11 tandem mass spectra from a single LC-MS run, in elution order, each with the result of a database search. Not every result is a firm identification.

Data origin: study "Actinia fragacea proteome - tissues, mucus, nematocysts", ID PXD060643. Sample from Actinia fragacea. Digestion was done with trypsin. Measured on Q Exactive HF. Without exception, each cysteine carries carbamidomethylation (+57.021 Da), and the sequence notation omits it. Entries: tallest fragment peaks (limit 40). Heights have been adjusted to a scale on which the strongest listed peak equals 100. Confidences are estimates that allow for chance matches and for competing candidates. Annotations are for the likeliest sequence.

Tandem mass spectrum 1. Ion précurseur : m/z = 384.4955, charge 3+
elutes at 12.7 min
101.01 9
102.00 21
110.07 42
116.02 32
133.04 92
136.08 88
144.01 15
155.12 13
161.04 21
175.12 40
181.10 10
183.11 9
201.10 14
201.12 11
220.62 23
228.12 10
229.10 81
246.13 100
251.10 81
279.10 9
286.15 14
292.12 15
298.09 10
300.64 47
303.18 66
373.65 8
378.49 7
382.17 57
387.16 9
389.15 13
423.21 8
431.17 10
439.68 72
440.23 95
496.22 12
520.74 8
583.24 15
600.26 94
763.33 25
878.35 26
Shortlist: unknown

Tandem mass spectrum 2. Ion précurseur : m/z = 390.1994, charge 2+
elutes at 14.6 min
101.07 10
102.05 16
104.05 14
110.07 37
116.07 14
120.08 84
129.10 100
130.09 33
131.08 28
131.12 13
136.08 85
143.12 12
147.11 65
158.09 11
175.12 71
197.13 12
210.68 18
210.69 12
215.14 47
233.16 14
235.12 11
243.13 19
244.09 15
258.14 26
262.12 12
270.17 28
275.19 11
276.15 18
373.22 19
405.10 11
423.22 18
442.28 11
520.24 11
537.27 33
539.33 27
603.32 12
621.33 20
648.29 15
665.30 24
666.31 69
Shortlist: unidentified

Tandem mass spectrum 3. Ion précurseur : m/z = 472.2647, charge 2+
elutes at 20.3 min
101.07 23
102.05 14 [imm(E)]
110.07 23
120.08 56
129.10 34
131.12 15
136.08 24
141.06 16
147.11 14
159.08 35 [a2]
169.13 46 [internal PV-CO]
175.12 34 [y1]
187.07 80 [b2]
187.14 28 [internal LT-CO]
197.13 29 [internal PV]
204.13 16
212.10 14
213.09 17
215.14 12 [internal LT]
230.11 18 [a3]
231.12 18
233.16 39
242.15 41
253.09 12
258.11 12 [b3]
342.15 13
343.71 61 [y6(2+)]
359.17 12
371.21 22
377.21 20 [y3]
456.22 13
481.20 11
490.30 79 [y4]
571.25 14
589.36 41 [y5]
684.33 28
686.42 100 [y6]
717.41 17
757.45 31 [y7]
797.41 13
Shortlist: {"GEAPVLTTR": "95%"}
Monoisotopic mass: 942.5134 Da | Cleavages seen: 6 of 8 | Order taken from the database: G1-E2

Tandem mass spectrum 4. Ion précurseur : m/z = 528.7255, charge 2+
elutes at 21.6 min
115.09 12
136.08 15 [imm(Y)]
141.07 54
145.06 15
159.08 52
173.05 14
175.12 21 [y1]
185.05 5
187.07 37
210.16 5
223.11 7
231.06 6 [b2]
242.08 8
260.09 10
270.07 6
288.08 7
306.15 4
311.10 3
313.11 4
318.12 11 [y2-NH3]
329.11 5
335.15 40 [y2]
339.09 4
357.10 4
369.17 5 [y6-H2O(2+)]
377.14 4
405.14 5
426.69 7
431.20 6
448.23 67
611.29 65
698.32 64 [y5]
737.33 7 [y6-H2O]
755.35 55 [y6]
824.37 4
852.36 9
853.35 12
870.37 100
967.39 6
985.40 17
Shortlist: {"DDAGTYVCR": "90%"}
Monoisotopic mass: 1055.4342 Da | Cleavages seen: 5 of 8 | Order taken from the database: T5-V7

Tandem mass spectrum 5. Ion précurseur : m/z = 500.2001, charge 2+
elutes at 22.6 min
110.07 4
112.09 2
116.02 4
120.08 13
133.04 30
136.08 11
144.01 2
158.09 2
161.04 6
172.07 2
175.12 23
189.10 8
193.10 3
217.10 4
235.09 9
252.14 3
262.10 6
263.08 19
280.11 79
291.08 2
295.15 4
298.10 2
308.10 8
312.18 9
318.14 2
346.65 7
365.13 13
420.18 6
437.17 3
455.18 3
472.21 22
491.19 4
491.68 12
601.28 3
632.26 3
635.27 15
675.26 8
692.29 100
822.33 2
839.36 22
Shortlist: not identified

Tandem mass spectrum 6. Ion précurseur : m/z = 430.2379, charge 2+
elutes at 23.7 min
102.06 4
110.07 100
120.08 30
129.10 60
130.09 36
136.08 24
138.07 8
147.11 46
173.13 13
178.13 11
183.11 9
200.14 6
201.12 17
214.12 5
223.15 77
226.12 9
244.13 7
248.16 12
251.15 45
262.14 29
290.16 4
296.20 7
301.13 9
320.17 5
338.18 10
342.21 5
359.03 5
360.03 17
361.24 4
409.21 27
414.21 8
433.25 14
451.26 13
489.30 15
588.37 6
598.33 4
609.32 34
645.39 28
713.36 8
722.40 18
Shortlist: no peptide assigned

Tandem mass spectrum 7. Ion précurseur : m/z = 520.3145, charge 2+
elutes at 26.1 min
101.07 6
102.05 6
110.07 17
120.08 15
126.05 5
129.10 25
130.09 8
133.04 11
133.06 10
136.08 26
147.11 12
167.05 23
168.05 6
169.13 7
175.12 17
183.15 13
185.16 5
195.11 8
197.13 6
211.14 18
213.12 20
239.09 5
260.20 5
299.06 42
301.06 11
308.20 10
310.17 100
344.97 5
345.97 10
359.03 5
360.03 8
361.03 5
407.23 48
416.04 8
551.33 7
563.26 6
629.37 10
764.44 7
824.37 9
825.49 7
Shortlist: none found

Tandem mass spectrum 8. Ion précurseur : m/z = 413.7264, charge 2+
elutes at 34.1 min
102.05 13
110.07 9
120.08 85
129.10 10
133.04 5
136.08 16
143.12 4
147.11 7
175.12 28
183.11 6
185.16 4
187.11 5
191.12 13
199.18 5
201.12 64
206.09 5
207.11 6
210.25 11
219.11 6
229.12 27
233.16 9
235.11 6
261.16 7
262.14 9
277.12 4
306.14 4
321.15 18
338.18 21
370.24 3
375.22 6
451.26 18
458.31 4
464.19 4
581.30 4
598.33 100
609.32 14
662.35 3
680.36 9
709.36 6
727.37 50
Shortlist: no confident match

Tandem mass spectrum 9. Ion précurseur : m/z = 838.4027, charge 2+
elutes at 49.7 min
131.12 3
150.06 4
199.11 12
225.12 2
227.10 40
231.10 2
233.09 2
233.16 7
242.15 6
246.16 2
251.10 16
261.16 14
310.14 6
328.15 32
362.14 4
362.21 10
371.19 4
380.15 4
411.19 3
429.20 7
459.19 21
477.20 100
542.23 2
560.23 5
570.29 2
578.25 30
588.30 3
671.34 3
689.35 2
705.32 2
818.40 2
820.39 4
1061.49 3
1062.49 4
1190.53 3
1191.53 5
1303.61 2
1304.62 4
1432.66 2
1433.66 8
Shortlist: unassigned

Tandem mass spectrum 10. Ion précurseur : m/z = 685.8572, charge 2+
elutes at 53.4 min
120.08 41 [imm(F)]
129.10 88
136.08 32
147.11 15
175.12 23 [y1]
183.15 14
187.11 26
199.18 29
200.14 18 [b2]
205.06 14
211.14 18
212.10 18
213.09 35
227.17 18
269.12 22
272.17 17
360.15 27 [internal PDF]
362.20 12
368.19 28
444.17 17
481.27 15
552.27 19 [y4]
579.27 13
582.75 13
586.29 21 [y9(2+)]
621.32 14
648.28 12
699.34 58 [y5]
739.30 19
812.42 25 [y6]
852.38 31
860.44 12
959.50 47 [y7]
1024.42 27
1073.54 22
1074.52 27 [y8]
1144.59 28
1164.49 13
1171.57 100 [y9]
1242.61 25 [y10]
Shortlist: {"KAPDFIFFTER": "99%"}
Monoisotopic mass: 1369.7030 Da | Cleavages seen: 8 of 10 | Order taken from the database: F8-E10

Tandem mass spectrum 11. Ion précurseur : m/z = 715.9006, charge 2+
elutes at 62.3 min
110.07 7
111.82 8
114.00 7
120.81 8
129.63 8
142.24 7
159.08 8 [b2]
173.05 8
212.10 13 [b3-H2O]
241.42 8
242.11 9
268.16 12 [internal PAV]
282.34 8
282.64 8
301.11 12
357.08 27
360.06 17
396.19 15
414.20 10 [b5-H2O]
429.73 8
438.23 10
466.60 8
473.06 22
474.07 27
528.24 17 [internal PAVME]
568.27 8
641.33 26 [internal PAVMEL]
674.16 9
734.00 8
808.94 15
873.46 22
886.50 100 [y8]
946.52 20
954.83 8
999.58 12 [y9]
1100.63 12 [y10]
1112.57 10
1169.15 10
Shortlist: {"ASATTLPAVMELVK": "90%"}
Monoisotopic mass: 1429.7851 Da | Cleavages seen: 4 of 13 | Order taken from the database: A1-S2, A3-T4, P7-K14